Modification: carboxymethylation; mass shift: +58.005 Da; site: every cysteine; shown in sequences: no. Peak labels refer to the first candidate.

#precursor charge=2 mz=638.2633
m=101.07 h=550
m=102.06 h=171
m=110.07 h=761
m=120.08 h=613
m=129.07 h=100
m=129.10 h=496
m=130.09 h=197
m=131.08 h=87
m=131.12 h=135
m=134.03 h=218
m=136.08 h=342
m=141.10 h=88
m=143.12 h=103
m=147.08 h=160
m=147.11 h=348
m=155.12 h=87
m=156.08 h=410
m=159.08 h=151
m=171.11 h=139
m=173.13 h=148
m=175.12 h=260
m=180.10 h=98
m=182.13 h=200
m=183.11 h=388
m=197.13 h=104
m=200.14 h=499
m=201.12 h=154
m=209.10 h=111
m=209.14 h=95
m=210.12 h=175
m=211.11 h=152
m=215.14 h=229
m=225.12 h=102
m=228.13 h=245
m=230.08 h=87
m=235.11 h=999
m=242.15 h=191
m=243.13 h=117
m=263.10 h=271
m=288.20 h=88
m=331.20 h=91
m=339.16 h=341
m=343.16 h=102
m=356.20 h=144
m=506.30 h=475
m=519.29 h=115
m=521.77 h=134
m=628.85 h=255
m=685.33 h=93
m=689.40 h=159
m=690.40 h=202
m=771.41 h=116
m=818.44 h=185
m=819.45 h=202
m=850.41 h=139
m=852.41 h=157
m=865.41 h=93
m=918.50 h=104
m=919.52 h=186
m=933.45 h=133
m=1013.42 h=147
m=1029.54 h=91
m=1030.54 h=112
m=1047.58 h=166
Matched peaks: 147.11: y1, 506.30: y4, 852.41: y8, 1013.42: y9, 263.10: b2, 129.10: y1-H2O, 130.09: y1-NH3, 235.11: a2, 120.08: immonium F, 136.08: immonium Y
Peptide matches: {"DFCGSSDPYVK": "probable"}
Theoretical neutral mass: 1274.5125 Da; Share of listed intensity explained: 29%; Bonds covered: 4 of 10; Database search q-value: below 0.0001; Neutral mass: 1274.512 Da

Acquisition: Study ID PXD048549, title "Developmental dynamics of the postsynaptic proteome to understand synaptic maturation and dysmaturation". Species listed for the study: Callithrix jacchus and Mus musculus. Digestion of the proteins employed trypsin. Fragmentation by HCD; spectra measured on Q Exactive HF-X.